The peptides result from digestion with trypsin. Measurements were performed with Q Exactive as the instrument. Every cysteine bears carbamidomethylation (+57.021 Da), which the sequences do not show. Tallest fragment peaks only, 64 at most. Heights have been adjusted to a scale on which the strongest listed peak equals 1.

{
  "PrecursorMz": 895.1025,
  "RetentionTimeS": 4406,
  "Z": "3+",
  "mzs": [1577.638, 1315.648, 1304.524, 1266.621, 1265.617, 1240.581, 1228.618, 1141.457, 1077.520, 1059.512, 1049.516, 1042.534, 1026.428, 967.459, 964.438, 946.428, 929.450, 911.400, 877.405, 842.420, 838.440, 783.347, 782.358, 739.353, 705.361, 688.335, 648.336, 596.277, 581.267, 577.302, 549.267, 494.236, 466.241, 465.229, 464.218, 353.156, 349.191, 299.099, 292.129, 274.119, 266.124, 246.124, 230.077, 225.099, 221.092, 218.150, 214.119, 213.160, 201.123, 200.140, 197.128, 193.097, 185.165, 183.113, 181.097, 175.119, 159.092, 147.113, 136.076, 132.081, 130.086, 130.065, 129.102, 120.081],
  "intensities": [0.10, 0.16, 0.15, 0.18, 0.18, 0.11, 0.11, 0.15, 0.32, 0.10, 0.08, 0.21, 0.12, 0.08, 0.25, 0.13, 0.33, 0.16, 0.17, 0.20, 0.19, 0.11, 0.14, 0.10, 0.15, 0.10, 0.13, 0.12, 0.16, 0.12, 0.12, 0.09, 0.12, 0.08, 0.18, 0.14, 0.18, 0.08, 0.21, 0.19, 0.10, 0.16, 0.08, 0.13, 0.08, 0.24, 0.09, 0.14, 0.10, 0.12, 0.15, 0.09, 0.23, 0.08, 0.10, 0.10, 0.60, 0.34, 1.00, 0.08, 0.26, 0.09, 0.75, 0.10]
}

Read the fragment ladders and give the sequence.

Neutral precursor mass: 2682.286 Da, from m/z 895.1025 at charge 3+.

y ladder, read from the C-terminal end, beginning with water plus a proton (19.018):
y1 147.113: +128.095 = K
y2 218.150: +71.037 = A
y3 349.191: +131.041 = M
y4 464.218: +115.027 = D
y5 577.302: +113.084 = L/I
y6 705.361: +128.059 = Q
y7 842.420: +137.059 = H
y8 929.450: +87.030 = S
y9 1042.534: +113.084 = L/I
y10 1228.618: +186.084 = W
y11 1315.648: +87.030 = S
Last y -> MH+ (whole peptide): 1367.64 = residues left unassigned

The b ladder begins at 1.007 (a proton) and is read from the N-terminus:
b2 200.140: +199.133 = maybe A + K; order not shown
b ion 549.267: +349.127 = maybe W + Y; order not shown
b ion 648.336: +99.069 = V
b ion 877.405: +229.069 = maybe D + N; order not shown
b ion 964.438: +87.033 = S
b ion 1077.520: +113.082 = L/I
b ion 1240.581: +163.061 = Y

From b 1240.581, y 1315.648 and the neutral mass: 128.07 = Q

Putting the steps together: {199.133}{349.127}V{229.069}SLYQSWLSHQLDMAK. This is not a full sequence. Read L as L or I.

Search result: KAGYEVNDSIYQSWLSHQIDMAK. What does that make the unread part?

KA accounts for the 199.133 gap (calc. 199.132).
GYE accounts for the 349.127 gap (calc. 349.127).
ND accounts for the 229.069 gap (calc. 229.070).
Its calculated mass is 2682.275 Da, and the precursor gives 2682.286.

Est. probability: 99%
What each peak is:
b(3)-H2O++	120.081
y(1)-H2O+	129.102
y(1)-NH3+	130.086
imm Y	136.076
y(1)+	147.113
imm W	159.092
b(2)-NH3+	183.113
internal GY-CO	193.097
b(2)+	200.140
y(2)-NH3+	201.123
internal VN	214.119
y(2)+	218.150
internal GY	221.092
internal SH	225.099
internal ND	230.077
internal SW-CO	246.124
internal HQ	266.124
internal SW	274.119
internal YQ	292.129
y(3)+	349.191
internal SHQ	353.156
y(4)+	464.218
y(8)++	465.229
internal LSHQ	466.241
internal HQID	494.236
b(5)+	549.267
y(5)+	577.302
b(6)+	648.336
y(6)-NH3+	688.335
y(6)+	705.361
y(7)+	842.420
b(8)+	877.405
y(8)+	929.450
b(9)-H2O+	946.428
b(9)+	964.438
y(9)+	1042.534
b(10)-H2O+	1059.512
b(10)+	1077.520
y(10)+	1228.618
b(11)+	1240.581
y(11)+	1315.648